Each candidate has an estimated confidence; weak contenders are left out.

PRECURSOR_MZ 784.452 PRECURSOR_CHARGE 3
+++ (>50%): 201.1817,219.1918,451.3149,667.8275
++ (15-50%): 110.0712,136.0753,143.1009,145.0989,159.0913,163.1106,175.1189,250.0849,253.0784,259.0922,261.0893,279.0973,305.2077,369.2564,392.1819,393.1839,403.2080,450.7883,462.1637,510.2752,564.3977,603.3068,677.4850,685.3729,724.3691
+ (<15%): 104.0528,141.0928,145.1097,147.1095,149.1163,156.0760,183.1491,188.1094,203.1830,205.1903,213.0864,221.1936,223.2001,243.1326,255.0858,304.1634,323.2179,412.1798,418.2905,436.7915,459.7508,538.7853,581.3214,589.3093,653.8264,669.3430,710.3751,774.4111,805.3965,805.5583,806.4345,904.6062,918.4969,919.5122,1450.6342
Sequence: [+304.2054]-FESHLTGEEIVQLIK[+304.2054], secure
PTMs: an iTRAQ 8-plex tag on the N-terminus and an iTRAQ 8-plex tag on K15
Calculated mass: 2350.3358 Da
Share of listed intensity explained: 33%
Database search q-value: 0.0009
Organism: Penaeus vannamei
Precursor neutral mass: 2350.334 Da
Annotation:
imm H: 110.0712
b4++: 403.2080
y1+: 451.3149
b5++: 459.7508
b6++: 510.2752
b7++: 538.7853
y2+: 564.3977
b2+: 581.3214
b8++: 603.3068
b9++: 667.8275
y3+: 677.4850
b10++: 724.3691
y5+: 904.6062
b5+: 918.4969

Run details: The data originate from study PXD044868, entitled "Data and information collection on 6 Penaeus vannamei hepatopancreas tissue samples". Source species: Penaeus vannamei. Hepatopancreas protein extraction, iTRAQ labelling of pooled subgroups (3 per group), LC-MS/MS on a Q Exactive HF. Experimental condition: material: hepatopancreas; treatment: white spot syndrome virus infection; time: 12 h post infection. For digestion, trypsin was used. Tandem mass spectra were obtained on Q Exactive HF.